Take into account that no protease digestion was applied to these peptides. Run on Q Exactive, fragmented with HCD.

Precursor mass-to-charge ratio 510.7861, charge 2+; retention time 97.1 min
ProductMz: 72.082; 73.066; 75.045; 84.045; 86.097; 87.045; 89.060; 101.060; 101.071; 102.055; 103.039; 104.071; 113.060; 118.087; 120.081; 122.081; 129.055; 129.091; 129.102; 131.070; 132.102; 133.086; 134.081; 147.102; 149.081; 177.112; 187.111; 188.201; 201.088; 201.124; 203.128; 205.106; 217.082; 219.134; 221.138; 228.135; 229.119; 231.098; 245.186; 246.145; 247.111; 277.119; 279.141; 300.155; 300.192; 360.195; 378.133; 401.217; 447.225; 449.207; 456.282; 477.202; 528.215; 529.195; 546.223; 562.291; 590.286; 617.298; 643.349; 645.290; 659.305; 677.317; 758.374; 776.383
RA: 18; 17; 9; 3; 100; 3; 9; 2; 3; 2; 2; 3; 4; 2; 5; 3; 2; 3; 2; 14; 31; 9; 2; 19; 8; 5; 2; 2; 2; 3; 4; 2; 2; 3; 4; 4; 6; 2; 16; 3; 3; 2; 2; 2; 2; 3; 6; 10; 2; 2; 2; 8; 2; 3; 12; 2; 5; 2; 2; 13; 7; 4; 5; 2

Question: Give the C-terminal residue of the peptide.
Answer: L/I = leucine or isoleucine.

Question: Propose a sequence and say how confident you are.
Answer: TEM[Oxidation]VISVLL
Estimated confidence: 99%

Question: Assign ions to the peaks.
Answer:
Imm-V: 72.082
Imm-E-H2O: 84.045
Imm-L/I: 86.097
Imm-E: 102.055
y1: 132.102
internal-IS: 201.124
b2: 231.098
y2: 245.186
internal-M[Oxidation]V: 247.111
internal-VIS: 300.192
internal-M[Oxidation]VI: 360.195
b3: 378.133
internal-M[Oxidation]VIS: 447.225
a4: 449.207
b4: 477.202
a5: 562.291
b5: 590.286
b6-H2O: 659.305
b6: 677.317
b7-H2O: 758.374
b7: 776.383

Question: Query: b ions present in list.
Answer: b2, b3, b4, b5, b6 and b7.

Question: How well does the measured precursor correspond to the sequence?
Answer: Theory gives m/z 510.7859; the error is then +0.4 ppm.

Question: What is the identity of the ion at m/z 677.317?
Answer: m/z 677.317 is labelled b6, which refers to the first 6 residues (TEMVIS), charge 1+.

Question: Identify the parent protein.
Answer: Anaphase-promoting complex subunit 5 (ANAPC5, Q9UJX4), residues 577 to 585.